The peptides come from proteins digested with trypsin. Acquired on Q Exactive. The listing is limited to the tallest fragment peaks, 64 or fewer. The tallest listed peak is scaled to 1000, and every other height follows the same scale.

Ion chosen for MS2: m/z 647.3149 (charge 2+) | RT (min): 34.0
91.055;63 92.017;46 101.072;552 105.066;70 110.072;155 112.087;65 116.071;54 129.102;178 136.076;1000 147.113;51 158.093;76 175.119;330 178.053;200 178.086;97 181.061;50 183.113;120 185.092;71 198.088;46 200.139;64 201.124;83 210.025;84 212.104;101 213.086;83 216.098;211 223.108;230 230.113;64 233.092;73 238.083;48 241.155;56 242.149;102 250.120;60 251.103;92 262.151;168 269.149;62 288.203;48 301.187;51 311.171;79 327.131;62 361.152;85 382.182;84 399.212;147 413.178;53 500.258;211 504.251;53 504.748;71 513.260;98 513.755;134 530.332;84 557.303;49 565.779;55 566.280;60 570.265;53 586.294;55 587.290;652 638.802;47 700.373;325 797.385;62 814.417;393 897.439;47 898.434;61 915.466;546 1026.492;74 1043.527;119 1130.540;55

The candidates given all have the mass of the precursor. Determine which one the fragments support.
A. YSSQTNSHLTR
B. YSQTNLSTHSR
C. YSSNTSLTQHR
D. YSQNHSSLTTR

Best fit: B

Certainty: secure
Marked peaks:
- 101.072: Imm-Q
- 110.072: Imm-H
- 112.087: Imm-R-NH3
- 136.076: Imm-Y
- 158.093: y1-NH3
- 175.119: y1
- 183.113: internal LS-H2O
- 198.088: internal SQ-H2O
- 201.124: internal LS
- 212.104: internal QT-H2O
- 216.098: internal SQ
- 223.108: a2
- 230.113: internal QT
- 233.092: b2-H2O
- 251.103: b2
- 262.151: y2
- 361.152: b3-H2O
- 382.182: y3-NH3
- 399.212: y3
- 413.178: internal STHS
- 500.258: y4
- 513.260: y9-H2O 2+
- 513.755: y9-NH3 2+
- 565.779: y10 2+
- 566.280: y10 2+ iso1
- 570.265: y5-NH3
- 587.290: y5
- 638.802: precursor-NH3 2+
- 700.373: y6
- 797.385: y7-NH3
- 814.417: y7
- 898.434: y8-NH3
- 915.466: y8
- 1026.492: y9-NH3
- 1043.527: y9